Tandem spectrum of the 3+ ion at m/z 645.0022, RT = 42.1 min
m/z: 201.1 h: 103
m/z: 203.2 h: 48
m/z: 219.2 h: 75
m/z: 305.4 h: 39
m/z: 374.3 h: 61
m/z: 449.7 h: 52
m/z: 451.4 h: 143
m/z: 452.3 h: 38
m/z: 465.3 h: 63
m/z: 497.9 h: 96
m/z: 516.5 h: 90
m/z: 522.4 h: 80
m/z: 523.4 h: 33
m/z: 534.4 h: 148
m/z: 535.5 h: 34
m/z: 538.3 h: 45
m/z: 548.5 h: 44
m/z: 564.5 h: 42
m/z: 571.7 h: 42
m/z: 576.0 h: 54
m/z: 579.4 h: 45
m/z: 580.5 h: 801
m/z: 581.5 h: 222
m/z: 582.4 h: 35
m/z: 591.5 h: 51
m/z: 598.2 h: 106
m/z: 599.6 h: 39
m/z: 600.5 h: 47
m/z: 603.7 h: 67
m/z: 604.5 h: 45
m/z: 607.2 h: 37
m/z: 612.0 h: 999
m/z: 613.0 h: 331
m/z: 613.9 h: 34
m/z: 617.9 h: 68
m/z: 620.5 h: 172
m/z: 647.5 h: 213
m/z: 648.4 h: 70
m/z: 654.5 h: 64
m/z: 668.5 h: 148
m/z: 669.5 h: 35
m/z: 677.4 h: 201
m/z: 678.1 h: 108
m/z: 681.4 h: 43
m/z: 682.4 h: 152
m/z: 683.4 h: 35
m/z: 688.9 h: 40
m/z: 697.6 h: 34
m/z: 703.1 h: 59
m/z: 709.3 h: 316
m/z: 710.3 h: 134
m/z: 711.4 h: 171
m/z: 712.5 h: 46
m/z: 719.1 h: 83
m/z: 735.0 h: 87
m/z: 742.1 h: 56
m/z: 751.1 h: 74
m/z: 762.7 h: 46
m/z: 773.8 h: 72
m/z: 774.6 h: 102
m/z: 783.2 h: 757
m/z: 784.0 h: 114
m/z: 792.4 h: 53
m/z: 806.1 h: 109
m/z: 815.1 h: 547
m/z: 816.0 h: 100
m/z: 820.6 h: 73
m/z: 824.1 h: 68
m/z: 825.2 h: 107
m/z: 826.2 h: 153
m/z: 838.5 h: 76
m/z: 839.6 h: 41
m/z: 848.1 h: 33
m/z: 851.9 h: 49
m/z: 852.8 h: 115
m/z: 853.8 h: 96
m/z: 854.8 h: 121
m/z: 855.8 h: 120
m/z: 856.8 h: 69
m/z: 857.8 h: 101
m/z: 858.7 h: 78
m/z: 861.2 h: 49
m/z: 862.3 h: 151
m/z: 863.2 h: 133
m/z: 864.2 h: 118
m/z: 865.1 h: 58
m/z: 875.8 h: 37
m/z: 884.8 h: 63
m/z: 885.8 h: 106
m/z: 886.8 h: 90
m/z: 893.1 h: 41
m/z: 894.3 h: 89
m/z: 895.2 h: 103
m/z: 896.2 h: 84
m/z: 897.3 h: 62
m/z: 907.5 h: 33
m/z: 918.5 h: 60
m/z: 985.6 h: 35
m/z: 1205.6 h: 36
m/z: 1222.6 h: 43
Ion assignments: [(451.4, "y_1+"), (452.3, "y_1+ iso1"), (465.3, "b_1+"), (497.9, "b_5++"), (548.5, "y_6++"), (580.5, "b_2+ or y_2-H2O+"), (598.2, "y_2+"), (612.0, "b_7++"), (668.5, "b_8++ or y_8-H2O++"), (677.4, "y_8++"), (709.3, "b_3+"), (710.3, "b_3+ iso1"), (711.4, "y_3+"), (712.5, "y_3+ iso1"), (735.0, "y_9++"), (742.1, "b_9++"), (838.5, "b_4+"), (839.6, "b_4+ iso1"), (1222.6, "b_7+")]
Hits:
1. (itraq8)-C(cam)DEERLDIM(ox)K(itraq8) 0.99
Formula: C66[13C]14H137N21[15N]2O27S2
Calculated mass: 1931.9906 Da
Share of listed intensity explained: 32%
Backbone bonds with an ion: 8 of 9
Precursor neutral mass: 1931.985 Da
Stretches of unproven order: L6-D7

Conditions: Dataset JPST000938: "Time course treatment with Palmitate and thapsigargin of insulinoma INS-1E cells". Organism: Rattus rattus. Conditions of this sample: material: INS-1E insulinoma cells; strain: INS-1E. Digestion was done with trypsin. Acquired on LTQ Orbitrap Velos with CID. Fragments were measured at unit resolution, so match them within 0.5 m/z.